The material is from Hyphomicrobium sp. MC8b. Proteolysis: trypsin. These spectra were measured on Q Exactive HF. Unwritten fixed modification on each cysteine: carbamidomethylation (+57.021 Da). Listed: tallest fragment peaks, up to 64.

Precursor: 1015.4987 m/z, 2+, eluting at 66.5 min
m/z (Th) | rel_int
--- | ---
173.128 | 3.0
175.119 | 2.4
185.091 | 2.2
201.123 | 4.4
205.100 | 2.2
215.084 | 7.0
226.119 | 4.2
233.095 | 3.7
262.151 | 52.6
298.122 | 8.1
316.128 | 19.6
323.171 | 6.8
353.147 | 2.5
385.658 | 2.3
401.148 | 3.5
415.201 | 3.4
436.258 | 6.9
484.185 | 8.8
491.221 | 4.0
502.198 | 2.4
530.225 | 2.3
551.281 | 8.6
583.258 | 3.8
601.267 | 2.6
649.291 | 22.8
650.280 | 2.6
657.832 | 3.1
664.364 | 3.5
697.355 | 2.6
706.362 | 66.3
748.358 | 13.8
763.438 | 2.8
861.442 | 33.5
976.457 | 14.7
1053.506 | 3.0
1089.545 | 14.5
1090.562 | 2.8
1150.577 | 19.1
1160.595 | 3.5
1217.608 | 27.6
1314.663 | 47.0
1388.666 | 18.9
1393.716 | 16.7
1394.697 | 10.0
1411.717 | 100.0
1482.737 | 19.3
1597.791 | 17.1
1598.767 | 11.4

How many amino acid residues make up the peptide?
21 residues.

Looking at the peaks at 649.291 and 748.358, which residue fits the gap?
A gap of 99.067 fits valine (V), residue mass 99.068.

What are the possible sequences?
MTTVDAPPGAIDIVGTGGDSR [99%]

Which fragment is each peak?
{"y1": 175.119, "y2": 262.151, "y5": 491.221, "y7": 649.291, "y8": 748.358, "y9": 861.442, "y10": 976.457, "y11": 1089.545, "y12": 1160.595, "y13": 1217.608, "y14": 1314.663, "y14(2+)": 657.832, "y15": 1411.717, "y15(2+)": 706.362, "y16": 1482.737, "y17": 1597.791, "b2": 233.095, "y15-H2O": 1393.716, "y15-NH3": 1394.697, "y15-H2O(2+)": 697.355, "b2-H2O": 215.084, "b3-H2O": 316.128, "b4-H2O": 415.201, "b5-H2O": 530.225, "b6-H2O": 601.267, "a2": 205.100, "int(TV-CO)": 173.128, "int(TV)": 201.123, "int(PGA)": 226.119, "int(APPG)": 323.171, "int(PPGAI)": 436.258, "int(PPGAID)": 551.281}

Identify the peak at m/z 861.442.
At m/z 861.442: y9, corresponding to the last 9 residues (IVGTGGDSR), charge 1+.

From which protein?
Anthranilate phosphoribosyltransferase (trpD, N0BBS1, Hyphomicrobium denitrificans), residues 80 to 100.

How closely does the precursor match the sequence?
The mass error is +2.1 ppm, as the calculated m/z is 1015.4966.